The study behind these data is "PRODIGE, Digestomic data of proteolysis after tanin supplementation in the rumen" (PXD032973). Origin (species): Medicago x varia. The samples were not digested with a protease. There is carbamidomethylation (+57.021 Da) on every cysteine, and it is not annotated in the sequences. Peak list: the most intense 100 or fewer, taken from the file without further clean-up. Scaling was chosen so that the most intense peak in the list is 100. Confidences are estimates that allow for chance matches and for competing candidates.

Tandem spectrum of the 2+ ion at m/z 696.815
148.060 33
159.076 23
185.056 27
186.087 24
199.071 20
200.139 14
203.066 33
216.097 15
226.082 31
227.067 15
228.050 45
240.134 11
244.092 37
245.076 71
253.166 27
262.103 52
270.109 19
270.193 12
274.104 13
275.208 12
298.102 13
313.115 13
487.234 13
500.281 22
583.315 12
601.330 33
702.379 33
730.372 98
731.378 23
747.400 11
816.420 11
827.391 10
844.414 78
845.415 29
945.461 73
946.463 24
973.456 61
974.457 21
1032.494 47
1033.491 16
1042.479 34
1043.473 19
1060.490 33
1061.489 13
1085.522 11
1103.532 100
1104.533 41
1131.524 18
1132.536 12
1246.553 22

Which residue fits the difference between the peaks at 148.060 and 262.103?
The observed gap, 114.043, agrees with the residue mass of asparagine (N), 114.043.

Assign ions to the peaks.
148.060 y(1) | 262.103 y(2) | 270.193 b(2) | 500.281 b(4) | 601.330 b(5) | 730.372 b(6) | 844.414 b(7) | 973.456 b(8) | 487.234 b(8)^2 | 1060.490 b(9) | 1131.524 b(10) | 244.092 y(2)-18 | 245.076 y(2)-17 | 253.166 b(2)-17 | 583.315 b(5)-18 | 827.391 b(7)-17 | 1042.479 b(9)-18 | 702.379 a(6) | 816.420 a(7) | 945.461 a(8) | 1032.494 a(9) | 1103.532 a(10) | 159.076 internal-SA | 186.087 internal-AN | 731.378 b(6) 13C | 845.415 b(7) 13C | 946.463 a(8) 13C | 974.457 b(8) 13C | 1033.491 a(9) 13C | 1043.473 b(9)-18 13C | 1061.489 b(9) 13C | 1104.533 a(10) 13C | 1132.536 b(10) 13C

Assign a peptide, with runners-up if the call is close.
IRETTENESANE (99%)

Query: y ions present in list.
y1 and y2.

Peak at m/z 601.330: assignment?
m/z 601.330 corresponds to b(5), i.e. the first 5 residues (IRETT), charge 1+.

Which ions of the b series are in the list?
b2, b4, b5, b6, b7, b8, b9 and b10.

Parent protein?
Photosystem II protein D1 (psbA, P04998, Medicago sativa), residues 224 to 235; it is shared, with other genes numbering 7.